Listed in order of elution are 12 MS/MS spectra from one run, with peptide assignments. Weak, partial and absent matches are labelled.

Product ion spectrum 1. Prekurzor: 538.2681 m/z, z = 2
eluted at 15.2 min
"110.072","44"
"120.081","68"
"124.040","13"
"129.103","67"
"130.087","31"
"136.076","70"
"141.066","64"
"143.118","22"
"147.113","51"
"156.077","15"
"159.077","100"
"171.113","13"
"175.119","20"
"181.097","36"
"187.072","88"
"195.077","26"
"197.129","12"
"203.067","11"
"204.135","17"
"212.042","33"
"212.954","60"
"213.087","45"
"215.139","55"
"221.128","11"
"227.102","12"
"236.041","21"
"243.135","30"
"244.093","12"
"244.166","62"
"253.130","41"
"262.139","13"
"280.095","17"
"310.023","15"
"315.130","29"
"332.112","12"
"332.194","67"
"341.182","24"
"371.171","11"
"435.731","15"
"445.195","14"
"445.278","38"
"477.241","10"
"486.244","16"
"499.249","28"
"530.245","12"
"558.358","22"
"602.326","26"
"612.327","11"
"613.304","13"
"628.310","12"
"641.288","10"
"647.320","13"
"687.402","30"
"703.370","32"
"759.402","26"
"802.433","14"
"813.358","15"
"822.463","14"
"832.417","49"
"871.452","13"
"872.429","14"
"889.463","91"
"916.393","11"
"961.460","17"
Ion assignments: y(1) +K (147.11) | y(3) +GQ (332.19) | y(4) +I (445.28) | y(5) +L (558.36) | y(6) +E (687.40) | y(7) +D (802.43) | y(8) +S (889.46) | b(2) +GE (187.07) | y(1)-H2O (129.10) | y(1)-NH3 (130.09) | y(8)-H2O (871.45) | y(8)-NH3 (872.43) | a(2) (159.08) | internal ESD (332.11) | internal SDEL (445.20)
Proposed peptides:
1. GESDELIGQK (confident, 99%)
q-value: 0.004 | Precursor neutral mass: 1074.522 Da | Termini: one end was not made by the enzyme | Order taken from the database: G1-E2, G8-Q9

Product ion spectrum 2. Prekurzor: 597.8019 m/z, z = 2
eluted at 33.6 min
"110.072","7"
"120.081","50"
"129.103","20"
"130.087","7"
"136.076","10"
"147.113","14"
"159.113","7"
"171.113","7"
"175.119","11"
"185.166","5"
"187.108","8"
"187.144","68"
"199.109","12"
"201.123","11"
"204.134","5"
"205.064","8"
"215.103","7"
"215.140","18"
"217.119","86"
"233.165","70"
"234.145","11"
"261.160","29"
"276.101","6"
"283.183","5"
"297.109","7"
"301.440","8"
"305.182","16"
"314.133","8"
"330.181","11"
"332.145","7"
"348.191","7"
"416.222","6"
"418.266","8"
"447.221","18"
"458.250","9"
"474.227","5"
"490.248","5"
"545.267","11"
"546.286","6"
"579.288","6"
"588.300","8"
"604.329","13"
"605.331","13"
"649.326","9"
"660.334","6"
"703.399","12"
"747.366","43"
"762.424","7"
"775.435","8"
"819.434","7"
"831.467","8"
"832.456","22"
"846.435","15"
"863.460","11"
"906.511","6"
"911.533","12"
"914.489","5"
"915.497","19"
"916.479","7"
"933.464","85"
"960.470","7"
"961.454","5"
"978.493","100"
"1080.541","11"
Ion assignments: y(2) +PT (217.12) | y(3) +D (332.15) | y(5) +LT (546.29) | b(5) (649.33) | b(6) +L (762.42) | b(7) +T (863.46) | b(8) +D (978.49) | y(2)-H2O (199.11) | y(3)-H2O (314.13) | b(3)-NH3 (416.22) | b(4)-NH3 (545.27) | b(7)-NH3 (846.44) | b(8)-H2O (960.47) | b(8)-NH3 (961.45) | imm(Y) (136.08)
Proposed peptides:
1. IRYESLTDPT (tentative, 45%)
2. something unlisted (tentative, 55%)
Precursor neutral mass: 1193.589 Da

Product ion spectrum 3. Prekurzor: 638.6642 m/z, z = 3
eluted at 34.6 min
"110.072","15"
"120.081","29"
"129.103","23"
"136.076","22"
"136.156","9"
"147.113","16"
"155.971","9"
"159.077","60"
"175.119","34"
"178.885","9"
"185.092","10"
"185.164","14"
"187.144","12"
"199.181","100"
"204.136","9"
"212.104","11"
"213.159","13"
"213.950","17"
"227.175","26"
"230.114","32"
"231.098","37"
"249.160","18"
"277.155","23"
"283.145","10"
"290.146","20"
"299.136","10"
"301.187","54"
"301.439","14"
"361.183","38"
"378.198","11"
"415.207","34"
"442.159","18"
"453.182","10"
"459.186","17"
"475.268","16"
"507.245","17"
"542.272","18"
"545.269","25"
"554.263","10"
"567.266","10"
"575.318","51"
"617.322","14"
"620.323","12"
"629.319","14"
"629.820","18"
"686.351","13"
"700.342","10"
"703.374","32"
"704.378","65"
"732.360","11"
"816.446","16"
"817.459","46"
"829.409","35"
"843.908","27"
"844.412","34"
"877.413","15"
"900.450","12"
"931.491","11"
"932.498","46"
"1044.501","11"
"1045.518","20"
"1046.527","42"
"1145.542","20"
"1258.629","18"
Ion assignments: y(1) +K (147.11) | y(2) +G (204.14) | y(3) +P (301.19) | y(6) +NTT (617.32) | y(7) +D (732.36) | y(8) +P (829.41) | y(8)++ (415.21) | y(9) +A (900.45) | y(11) +GS (1044.50) | y(12) +T (1145.54) | y(13) +L (1258.63) | y(13)++ (629.82) | y(17)++ (843.91) | b(2) +LI (227.18) | y(1)-H2O (129.10) | a(2) (199.18) | imm(H) (110.07) | imm(Y) (136.08) | y(17)++ 13C (844.41)
Proposed peptides:
1. LIAYGHLTGSAPDNTTPGK via the M+1 peak (confident, 99%)
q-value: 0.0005 | Protein match: ADP-ribosylation factor guanine nucleotide-exchange factor 1 (brefeldin A-inhibited) (arfgef1, A0A2R8Q904) | Precursor neutral mass: 1912.971 Da (M+1 peak) | Order taken from the database: A3-H6, G9-S10, N14-T16

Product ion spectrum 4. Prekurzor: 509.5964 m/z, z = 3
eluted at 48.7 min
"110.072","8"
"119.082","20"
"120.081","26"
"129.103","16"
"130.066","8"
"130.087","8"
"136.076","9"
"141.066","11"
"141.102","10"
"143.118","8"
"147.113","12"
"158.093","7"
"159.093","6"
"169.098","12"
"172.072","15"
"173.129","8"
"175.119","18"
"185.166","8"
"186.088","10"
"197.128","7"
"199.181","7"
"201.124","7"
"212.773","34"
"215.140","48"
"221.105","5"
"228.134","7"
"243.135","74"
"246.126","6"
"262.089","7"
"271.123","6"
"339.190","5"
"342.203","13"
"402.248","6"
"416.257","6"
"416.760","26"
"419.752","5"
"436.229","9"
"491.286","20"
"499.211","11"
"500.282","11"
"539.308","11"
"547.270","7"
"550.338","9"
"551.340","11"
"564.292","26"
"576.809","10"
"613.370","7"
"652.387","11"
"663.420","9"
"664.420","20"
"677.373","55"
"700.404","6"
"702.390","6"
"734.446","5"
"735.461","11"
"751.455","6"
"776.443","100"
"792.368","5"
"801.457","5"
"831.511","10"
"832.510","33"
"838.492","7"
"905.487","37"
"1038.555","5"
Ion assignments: y(1) +R (175.12) | y(3) +NL (402.25) | y(4) +H (539.31) | y(5) +L (652.39) | y(6) +V (751.46) | y(7) +S (838.49) | y(7)++ (419.75) | y(9) +EA (1038.56) | y(10)++ +N (576.81) | b(2) +TC[Carbamidomethyl] (262.09) | y(1)-NH3 (158.09) | imm(H) (110.07)
Proposed peptides:
1. TC[Carbamidomethyl]LNEASVLHNLR (fairly confident, 90%)
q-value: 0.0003 | Precursor neutral mass: 1525.767 Da | Termini: one end was not made by the enzyme | Order taken from the database: T1-C2, E5-A6, N11-L12

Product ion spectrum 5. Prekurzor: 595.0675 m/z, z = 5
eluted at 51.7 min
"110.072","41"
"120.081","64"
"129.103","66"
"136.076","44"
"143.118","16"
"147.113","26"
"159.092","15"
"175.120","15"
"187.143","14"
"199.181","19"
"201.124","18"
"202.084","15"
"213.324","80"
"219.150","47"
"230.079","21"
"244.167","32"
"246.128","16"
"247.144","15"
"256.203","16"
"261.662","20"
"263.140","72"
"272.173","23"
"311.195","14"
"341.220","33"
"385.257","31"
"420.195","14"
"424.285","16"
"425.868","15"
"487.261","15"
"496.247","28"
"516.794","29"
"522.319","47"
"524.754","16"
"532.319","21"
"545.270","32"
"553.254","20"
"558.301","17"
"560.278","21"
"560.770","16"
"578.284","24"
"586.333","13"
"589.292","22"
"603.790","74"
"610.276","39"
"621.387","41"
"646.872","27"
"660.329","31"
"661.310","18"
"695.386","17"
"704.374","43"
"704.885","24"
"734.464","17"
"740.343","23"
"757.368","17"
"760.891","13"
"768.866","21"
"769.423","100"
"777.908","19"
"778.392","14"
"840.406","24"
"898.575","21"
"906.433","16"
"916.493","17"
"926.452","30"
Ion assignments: y(1) +K (147.11) | y(4) +PHD (496.25) | y(6) +FN (757.37) | y(9)++ +GPH (524.75) | y(10)++ +A (560.28) | y(11)++ +S (603.79) | y(12)++ +I (660.33) | y(13)++ +C[Carbamidomethyl] (740.34) | y(14)++ +G (768.87) | b(5) (578.28) | b(10)++ (553.25) | b(11)++ +N (610.28) | y(1)-H2O (129.10) | imm(H) (110.07) | imm(F) (120.08)
Proposed peptides:
1. HGFHVHAFGDNTN[Deamidated]GC[Carbamidomethyl]ISAGPHFNPHDK (fairly confident, 90%)
Protein match: Superoxide dismutase [Cu-Zn] (sod1, O73872) | Precursor neutral mass: 2970.301 Da | Order taken from the database: H1-V5, H6-D10, T12-N13, G19-H21, F22-N23, P24-D26

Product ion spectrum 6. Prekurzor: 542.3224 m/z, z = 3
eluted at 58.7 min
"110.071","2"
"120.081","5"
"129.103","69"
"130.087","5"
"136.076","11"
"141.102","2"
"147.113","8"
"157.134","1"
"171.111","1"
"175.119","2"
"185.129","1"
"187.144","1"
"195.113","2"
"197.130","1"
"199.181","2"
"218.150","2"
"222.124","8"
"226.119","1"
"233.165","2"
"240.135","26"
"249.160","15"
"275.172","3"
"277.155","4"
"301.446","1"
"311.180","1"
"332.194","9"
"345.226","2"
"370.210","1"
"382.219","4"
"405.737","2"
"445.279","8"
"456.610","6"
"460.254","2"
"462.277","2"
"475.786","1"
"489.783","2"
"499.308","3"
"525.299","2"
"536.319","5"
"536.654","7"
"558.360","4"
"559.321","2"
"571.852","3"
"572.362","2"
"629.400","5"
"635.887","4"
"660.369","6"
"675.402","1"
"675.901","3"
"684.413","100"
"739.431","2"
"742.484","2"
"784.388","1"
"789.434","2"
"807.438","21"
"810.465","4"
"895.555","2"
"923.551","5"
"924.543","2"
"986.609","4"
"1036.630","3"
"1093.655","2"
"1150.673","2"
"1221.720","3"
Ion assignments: y(1) +K (147.11) | y(2) +A (218.15) | y(3) +G (275.17) | y(4) +G (332.19) | y(5) +L (445.28) | y(6) +I (558.36) | y(7) +A (629.40) | y(8) +L (742.48) | y(10) +PF (986.61) | y(11)++ +R (571.85) | y(12)++ +Q (635.89) | y(13)++ +P (684.41) | y(13)+++ (456.61) | y(14)+++ +K (499.31) | b(12)++ (675.90) | y(1)-H2O (129.10) | y(1)-NH3 (130.09) | b(2)-H2O (240.14) | b(5)-H2O++ (311.18) | b(8)-H2O++ (489.78) | b(9)-H2O++ (525.30) | prec-H2O+++ (536.32) | prec-NH3+++ (536.65) | internal LA-CO (157.13) | internal LG (171.11) | internal LA (185.13) | internal PQ (226.12) | internal PQR (382.22) | internal PQRPFL (739.43) | imm(F) (120.08)
Proposed peptides:
1. EKPQRPFLAILGGAK (confident, 99%)
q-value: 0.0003 | Protein match: Phosphoglycerate kinase (pgk1, Q7ZV29) | Precursor neutral mass: 1623.945 Da | Termini: one end was not made by the enzyme | Order taken from the database: P6-F7

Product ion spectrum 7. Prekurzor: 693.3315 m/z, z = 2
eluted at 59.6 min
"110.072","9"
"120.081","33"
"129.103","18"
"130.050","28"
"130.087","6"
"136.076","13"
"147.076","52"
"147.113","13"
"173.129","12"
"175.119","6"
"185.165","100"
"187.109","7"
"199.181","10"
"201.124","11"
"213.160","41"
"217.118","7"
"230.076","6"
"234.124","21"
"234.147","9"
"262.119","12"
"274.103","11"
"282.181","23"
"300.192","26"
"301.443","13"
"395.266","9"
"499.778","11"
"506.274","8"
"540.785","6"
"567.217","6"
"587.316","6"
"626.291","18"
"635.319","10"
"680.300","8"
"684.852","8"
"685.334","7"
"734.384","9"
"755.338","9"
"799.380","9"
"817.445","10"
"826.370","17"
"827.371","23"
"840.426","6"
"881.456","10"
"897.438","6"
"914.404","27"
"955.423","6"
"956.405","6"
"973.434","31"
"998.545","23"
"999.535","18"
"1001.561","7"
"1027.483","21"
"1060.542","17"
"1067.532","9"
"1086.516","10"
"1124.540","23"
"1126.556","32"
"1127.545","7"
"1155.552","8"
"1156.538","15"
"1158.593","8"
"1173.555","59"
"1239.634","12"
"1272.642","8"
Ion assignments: y(1) +R (175.12) | y(4) +AM[Oxidation]I (506.27) | y(5) +E (635.32) | y(6) +V (734.38) | y(7) +F (881.46) | y(9) +GE (1067.53) | y(10) +G (1124.54) | b(2) +NF (262.12) | y(10)-CH4SO (1060.54) | a(2) (234.12) | imm(F) (120.08)
Proposed peptides:
1. NFGGEFVEAM[Oxidation]IR (fairly confident, 90%)
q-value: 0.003 | Protein match: Nuclear cap-binding protein subunit 1 isoform X1 (ncbp1, A0AC58H8Y9) | Precursor neutral mass: 1384.648 Da | Termini: one end was not made by the enzyme | Order taken from the database: N1-F2, G4-E5, A9-I11

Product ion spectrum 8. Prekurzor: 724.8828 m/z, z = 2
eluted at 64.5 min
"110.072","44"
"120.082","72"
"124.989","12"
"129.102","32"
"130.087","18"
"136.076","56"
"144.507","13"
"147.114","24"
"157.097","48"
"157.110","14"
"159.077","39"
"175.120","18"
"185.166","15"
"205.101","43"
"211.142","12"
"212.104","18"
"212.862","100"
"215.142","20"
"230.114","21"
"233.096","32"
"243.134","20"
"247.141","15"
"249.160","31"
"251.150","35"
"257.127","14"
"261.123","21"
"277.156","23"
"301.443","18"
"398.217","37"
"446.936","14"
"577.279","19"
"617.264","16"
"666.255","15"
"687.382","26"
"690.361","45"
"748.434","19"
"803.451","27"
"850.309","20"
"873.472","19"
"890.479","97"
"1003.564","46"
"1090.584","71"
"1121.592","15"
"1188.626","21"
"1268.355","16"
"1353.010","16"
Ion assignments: y(1) +R (175.12) | y(4) +ELC[Carbamidomethyl] (577.28) | y(5) +L (690.36) | y(6) +L (803.45) | y(7) +S (890.48) | y(8) +I (1003.56) | b(2) +TG (159.08) | b(3) +A (230.11) | y(1)-H2O (157.11) | b(3)-H2O (212.10) | internal GAQ (257.13)
Proposed peptides:
1. TGAQSISLLELC[Carbamidomethyl]R via the M+1 peak (confident, 99%)
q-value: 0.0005 | Protein match: Double-strand-break repair protein rad21 homolog A (rad21a, Q6TEL1) | Precursor neutral mass: 1447.751 Da (M+1 peak) | Order taken from the database: T1-G2, Q4-S5, E10-C12

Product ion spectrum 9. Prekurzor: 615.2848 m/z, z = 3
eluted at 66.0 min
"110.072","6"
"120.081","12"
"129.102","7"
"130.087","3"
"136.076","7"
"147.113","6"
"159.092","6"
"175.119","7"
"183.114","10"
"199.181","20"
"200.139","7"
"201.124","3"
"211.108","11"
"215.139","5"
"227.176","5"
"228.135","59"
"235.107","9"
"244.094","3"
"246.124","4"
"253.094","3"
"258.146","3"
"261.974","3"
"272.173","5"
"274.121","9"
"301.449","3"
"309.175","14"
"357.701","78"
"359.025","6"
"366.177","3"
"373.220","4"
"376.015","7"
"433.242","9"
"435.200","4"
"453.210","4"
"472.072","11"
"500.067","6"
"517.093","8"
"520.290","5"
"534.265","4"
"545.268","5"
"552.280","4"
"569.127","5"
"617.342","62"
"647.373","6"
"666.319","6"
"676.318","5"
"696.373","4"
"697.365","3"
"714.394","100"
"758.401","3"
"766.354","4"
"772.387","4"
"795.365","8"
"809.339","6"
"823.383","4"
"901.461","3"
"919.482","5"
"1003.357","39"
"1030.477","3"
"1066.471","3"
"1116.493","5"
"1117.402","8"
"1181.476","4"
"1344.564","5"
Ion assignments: y(1) +R (175.12) | y(5) (676.32) | y(6) +F (823.38) | y(8) +NE (1066.47) | y(10) +YD (1344.56) | y(12)++ +SW (809.34) | b(2) +LI (227.18) | a(2) (199.18) | imm(H) (110.07) | imm(F) (120.08) | imm(Y) (136.08) | imm(W) (159.09)
Proposed peptides:
1. LISWYDNEFGYSH[Carbamidomethyl]R (doubtful, 35%)
2. something unlisted (leaning, 65%)
Precursor neutral mass: 1842.833 Da

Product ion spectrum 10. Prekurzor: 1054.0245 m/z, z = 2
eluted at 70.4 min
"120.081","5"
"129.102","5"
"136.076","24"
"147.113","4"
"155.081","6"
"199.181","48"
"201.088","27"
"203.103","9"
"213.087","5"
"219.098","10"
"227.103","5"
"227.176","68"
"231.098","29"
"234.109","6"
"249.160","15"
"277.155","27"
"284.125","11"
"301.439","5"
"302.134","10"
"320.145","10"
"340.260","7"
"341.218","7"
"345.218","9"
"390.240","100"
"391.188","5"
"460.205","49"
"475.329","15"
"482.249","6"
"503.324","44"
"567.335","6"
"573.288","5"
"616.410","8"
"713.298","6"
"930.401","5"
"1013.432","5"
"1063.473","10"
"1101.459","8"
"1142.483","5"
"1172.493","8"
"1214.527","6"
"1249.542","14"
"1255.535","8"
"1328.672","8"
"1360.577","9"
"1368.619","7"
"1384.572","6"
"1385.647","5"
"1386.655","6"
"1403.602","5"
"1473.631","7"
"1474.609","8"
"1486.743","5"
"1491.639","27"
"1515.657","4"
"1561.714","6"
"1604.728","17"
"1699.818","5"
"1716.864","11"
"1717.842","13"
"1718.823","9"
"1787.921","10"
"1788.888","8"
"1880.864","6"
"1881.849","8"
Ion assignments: y(2) +EA (219.10) | y(3) +T (320.15) | y(4) +A (391.19) | y(10) (1063.47) | y(12) +GE (1249.54) | y(14) +NQ (1491.64) | y(15) +L (1604.73) | y(17) +YL (1880.86) | b(2) +II (227.18) | b(3) +Y (390.24) | b(4) +L (503.32) | b(5) +L (616.41) | b(15) (1716.86) | y(2)-H2O (201.09) | y(3)-H2O (302.13) | y(13)-NH3 (1360.58) | y(14)-H2O (1473.63) | y(14)-NH3 (1474.61) | a(2) (199.18) | a(4) (475.33) | internal TT (203.10) | internal TE-H2O (213.09) | internal TE (231.10) | internal IY-CO (249.16) | internal IY (277.16) | internal LLN (341.22) | imm(F) (120.08) | imm(Y) (136.08)
Proposed peptides:
1. IIYLLNQGEHFGTTEATEA (confident, 99%)
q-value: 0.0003 | Protein match: Coatomer subunit gamma-2 (copg2, Q9PUE4) | Precursor neutral mass: 2106.034 Da | Termini: one end was not made by the enzyme | Order taken from the database: N6-Q7, G8-E9, H10-E15, E18-A19

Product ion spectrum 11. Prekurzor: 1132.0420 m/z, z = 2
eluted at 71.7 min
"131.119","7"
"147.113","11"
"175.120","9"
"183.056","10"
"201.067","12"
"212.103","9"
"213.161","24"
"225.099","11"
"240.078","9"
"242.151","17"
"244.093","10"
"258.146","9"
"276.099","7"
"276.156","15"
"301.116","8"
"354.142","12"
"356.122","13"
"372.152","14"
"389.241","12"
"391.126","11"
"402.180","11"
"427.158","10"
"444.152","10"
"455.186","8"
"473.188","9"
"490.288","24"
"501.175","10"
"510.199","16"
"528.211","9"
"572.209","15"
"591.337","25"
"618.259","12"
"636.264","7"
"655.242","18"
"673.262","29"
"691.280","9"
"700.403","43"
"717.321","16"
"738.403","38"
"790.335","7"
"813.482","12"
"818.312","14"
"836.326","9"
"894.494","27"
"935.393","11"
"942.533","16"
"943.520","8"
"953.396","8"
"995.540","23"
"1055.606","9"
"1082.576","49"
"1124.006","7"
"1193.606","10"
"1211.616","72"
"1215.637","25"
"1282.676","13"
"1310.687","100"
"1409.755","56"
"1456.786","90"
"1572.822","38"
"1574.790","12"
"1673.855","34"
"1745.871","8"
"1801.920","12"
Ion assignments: y(1) +K (147.11) | y(2) +E (276.16) | y(3) +I (389.24) | y(4) +T (490.29) | y(5) +T (591.34) | y(6) +F (738.40) | y(8) +GV (894.49) | y(9) +T (995.54) | y(10) +S (1082.58) | y(11) +E (1211.62) | y(12) +V (1310.69) | y(13) +V (1409.76) | y(14) +Y (1572.82) | y(15) +T (1673.86) | y(17) +GA (1801.92) | b(2) +W[Dioxidation]G (276.10) | b(3) +D (391.13) | b(9) (953.40) | y(2)-H2O (258.15) | y(11)-H2O (1193.61) | b(4)-H2O (444.15) | b(5)-H2O (501.18) | b(6)-H2O (572.21) | b(7)-H2O (673.26) | b(8)-H2O (836.33) | b(9)-H2O (935.39) | internal GDA (244.09) | internal GDAG (301.12)
Proposed peptides:
1. W[Dioxidation]GDAGATYVVESTGVFTTIEK (fairly confident, 85%)
2. something unlisted (doubtful, 15%)
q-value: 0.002 | Protein match: Glyceraldehyde-3-phosphate dehydrogenase (gapdh, Q5XJ10) | Precursor neutral mass: 2262.069 Da | Order taken from the database: W1-G2, G5-A6, G14-V15

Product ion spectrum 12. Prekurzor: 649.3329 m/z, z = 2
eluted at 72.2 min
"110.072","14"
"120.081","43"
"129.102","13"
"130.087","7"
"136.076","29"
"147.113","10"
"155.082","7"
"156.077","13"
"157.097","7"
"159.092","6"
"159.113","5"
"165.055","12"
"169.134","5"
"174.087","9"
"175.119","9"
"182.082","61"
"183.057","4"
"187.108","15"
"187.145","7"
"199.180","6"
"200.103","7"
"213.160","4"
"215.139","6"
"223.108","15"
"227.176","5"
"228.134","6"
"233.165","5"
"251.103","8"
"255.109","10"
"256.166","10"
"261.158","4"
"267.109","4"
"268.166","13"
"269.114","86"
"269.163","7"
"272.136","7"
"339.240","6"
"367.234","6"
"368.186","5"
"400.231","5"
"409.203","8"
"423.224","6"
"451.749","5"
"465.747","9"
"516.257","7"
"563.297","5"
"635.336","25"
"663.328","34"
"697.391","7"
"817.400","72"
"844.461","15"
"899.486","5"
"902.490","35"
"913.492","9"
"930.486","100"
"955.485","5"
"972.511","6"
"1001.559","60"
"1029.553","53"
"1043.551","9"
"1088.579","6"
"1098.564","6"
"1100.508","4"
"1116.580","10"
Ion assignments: y(1) +Y (182.08) | y(2) +S (269.11) | y(3) +V (368.19) | y(6) +PGL (635.34) | b(2) +DR (272.14) | b(4) +PF (516.26) | b(5) +F (663.33) | b(7) +PG (817.40) | b(7)++ (409.20) | b(8) +L (930.49) | b(8)++ (465.75) | b(9) +V (1029.55) | b(10) +S (1116.58) | y(2)-H2O (251.10) | b(2)-NH3 (255.11) | b(10)-H2O (1098.56) | a(8) (902.49) | a(9) (1001.56) | internal PG (155.08) | internal VS-CO (159.11) | internal VS (187.11) | internal LV (213.16) | internal PGL (268.17) | internal PGLV (367.23) | imm(F) (120.08) | imm(Y) (136.08)
Proposed peptides:
1. DRPFFPGLVSY (confident, 99%)
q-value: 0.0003 | Protein match: NME/NM23 nucleoside diphosphate kinase 2a isoform X1 (nme2a, A0A8M9QIK4) | Precursor neutral mass: 1296.651 Da | Termini: one end was not made by the enzyme | Order taken from the database: D1-R2, P3-F4, P6-G7

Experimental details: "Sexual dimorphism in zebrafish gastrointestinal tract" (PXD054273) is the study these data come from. Taxonomy: Danio rerio. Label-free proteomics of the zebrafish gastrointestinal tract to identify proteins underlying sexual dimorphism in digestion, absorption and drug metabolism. Sample conditions: material: gastrointestinal tract. The protease used was trypsin. Instrument: Q Exactive HF; fragmentation: HCD.